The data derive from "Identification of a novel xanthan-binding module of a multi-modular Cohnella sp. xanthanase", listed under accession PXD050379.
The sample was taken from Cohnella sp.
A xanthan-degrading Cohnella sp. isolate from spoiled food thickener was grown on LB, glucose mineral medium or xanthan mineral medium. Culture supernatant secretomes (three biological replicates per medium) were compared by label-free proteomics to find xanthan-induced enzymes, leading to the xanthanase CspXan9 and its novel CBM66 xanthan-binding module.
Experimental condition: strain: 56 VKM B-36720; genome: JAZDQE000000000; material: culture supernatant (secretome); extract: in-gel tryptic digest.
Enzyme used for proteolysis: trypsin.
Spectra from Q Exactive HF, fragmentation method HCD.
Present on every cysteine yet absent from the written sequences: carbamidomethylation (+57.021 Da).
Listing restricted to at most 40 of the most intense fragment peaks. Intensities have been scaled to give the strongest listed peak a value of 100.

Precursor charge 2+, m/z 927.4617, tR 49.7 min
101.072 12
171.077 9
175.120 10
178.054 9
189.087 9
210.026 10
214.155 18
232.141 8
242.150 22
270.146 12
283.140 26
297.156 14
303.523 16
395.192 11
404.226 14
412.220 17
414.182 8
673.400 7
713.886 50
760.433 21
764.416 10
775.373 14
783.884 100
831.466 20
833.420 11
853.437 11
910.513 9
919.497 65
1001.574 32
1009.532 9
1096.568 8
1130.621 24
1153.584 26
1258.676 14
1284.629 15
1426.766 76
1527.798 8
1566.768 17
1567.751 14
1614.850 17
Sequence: STVPGQMGSGVEFTSITR
Estimated confidence: high, 90%
Other contenders: none close
Chemical formula: C78H128N22O28S | Monoisotopic mass: 1852.8989 Da | Error: +5.4 ppm | Matched intensity: 37% | Bond coverage: 8 of 17 | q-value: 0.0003 | Neutral mass: 1852.909 Da | Residues whose order the peaks leave open: S1-T2, P4-Q6, G10-V11, E12-T17
Marked peaks: 101.072 (imm Q), 171.077 (b2-H2O), 175.120 (y1), 189.087 (b2), 270.146 (b3-H2O), 283.140 (internal PGQ), 414.182 (internal PGQM), 775.373 (y15-NH3++), 783.884 (y15++), 833.420 (y16++), 853.437 (y7), 1009.532 (y9), 1096.568 (y10), 1153.584 (y11), 1284.629 (y12), 1566.768 (y15)